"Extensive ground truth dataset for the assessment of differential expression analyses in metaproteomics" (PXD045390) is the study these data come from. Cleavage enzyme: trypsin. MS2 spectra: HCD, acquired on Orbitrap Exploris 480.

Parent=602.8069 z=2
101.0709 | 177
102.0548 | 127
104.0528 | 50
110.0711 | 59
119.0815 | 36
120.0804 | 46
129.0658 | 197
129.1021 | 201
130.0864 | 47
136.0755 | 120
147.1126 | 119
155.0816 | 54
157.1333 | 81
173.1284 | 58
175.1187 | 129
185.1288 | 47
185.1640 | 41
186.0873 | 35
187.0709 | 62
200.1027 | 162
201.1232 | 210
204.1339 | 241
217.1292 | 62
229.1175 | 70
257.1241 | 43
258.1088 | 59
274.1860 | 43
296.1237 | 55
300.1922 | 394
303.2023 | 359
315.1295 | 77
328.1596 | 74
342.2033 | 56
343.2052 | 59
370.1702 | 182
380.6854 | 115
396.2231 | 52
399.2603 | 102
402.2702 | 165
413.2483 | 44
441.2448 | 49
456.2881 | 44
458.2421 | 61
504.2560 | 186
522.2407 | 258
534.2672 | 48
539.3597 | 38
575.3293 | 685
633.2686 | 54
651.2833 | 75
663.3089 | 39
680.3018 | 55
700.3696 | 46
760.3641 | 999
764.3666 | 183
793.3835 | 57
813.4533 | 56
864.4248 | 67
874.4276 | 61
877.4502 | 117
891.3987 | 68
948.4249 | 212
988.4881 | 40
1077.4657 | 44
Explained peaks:
mz,ion
101.0709,a(2)
102.0548,E immonium
104.0528,M immonium
129.0658,b(2)
129.1021,y(1)-18
130.0864,y(1)-17
147.1126,y(1)
200.1027,b(3)
257.1241,internal GAQ
328.1596,b(4)
413.2483,a(5)
441.2448,b(5)
458.2421,y(4)-64
522.2407,y(4)
633.2686,y(5)-18
651.2833,y(5)
700.3696,y(6)-64
764.3666,y(6)
813.4533,y(7)-64
877.4502,y(7)
988.4881,y(8)-17
Rank 1: AGAQLLEPMM(+15.99)K
Match probability: 0.50
Close rivals: AGAQLLEPM(+15.99)MK - 0.45
Positional isomers that this scan does not fully resolve.
Likely also present: GAEGMPEMLDR/2 at m/z 603.27, with y(1) 175.1187, b(3) 258.1088, b(4) 315.1295, y(4) 534.2672, y(5) 663.3089, y(6) 760.3641, y(7) 891.3987, y(8) 948.4249, y(9) 1077.4657